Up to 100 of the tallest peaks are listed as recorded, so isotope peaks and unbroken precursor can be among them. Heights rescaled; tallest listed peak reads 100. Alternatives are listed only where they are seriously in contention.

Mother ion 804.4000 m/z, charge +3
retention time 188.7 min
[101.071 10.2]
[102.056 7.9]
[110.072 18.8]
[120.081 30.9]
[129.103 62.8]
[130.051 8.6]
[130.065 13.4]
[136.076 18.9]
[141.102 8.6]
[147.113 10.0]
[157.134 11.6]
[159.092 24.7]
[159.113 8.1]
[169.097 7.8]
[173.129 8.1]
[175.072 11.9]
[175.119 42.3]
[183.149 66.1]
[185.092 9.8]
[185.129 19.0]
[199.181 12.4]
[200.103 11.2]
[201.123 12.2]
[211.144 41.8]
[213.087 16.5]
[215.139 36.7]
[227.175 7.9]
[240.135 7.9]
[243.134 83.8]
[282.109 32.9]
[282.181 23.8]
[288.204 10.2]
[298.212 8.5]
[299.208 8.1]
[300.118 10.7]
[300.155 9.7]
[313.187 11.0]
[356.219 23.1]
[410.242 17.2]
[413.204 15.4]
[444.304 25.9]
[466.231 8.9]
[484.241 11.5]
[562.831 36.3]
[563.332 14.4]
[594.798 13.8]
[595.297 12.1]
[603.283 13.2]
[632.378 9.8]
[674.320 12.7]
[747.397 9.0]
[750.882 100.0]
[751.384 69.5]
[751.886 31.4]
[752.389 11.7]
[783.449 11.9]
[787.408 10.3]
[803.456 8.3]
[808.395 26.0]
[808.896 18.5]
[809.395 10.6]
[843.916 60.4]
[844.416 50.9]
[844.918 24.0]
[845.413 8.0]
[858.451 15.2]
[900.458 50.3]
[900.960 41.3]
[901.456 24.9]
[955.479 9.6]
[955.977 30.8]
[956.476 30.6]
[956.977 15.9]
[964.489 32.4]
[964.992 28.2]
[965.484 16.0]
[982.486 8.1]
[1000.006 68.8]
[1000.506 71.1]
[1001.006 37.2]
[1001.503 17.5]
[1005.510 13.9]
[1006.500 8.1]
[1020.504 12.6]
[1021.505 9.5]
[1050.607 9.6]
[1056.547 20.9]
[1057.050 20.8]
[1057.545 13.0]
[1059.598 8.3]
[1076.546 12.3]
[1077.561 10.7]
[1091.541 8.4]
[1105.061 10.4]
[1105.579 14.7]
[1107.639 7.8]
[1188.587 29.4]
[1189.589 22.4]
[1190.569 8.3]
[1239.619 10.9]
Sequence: DSPLAQLADSC[Carbamidomethyl]EGPGLGALDRLR
Assignment confidence: very likely
PTMs: carbamidomethylation on C11
Chemical formula: C100H167N31O36S
Calculated mass: 2410.1911 Da
Error: -5.3 ppm
Matched intensity: 58%
Bonds covered: 11 of 22
From protein: Protein WWC3 (WWC3, Q9ULE0)
Position in protein: 602-624
Species: Homo sapiens
Observed mass: 2410.178 Da
Order not fixed by the main ion series: D1-P3, S10-E12, G13-D20
Marked peaks:
y1 +R	175.119
y2 +L	288.204
y3 +R	444.304
y11²⁺	562.831
y14²⁺ +SC[Carbamidomethyl]E	750.882
y15²⁺ +D	808.395
y16²⁺ +A	843.916
y17²⁺ +L	900.458
y18²⁺ +Q	964.489
y19²⁺ +A	1000.006
y20²⁺ +L	1056.547
b3 +DSP	300.118
b4 +L	413.204
b5 +A	484.241
y7-NH3	783.449
y10-NH3	1050.607
y18-H2O²⁺	955.479
y18-NH3²⁺	955.977
b3-H2O	282.109
b5-H2O	466.231
a2	175.072
PLA internal	282.181
LAD internal	300.155
LAQ internal	313.187
PLAQ internal	410.242
immonium Q	101.071
immonium E	102.056
y11²⁺+i	563.332
y14²⁺+i	751.384
y14²⁺+2i	751.886
y14²⁺+3i	752.389
y15²⁺+i	808.896
y15²⁺+2i	809.395
y16²⁺+i	844.416
y16²⁺+2i	844.918
y16²⁺+3i	845.413
y17²⁺+i	900.960
y17²⁺+2i	901.456
y18-NH3²⁺+i	956.476
y18-NH3²⁺+2i	956.977
y18²⁺+i	964.992
y19²⁺+i	1000.506
y19²⁺+2i	1001.006
y19²⁺+3i	1001.503
y20²⁺+i	1057.050
y20²⁺+2i	1057.545

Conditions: The sample derives from Homo sapiens. Experimental condition: strain: ZR-75-1; material: cultured breast cancer cells; health: breast carcinoma cell line; method: label-free LC-MS/MS, Q Exactive. Peptides were produced with trypsin as the protease. Fragmentation was done with HCD.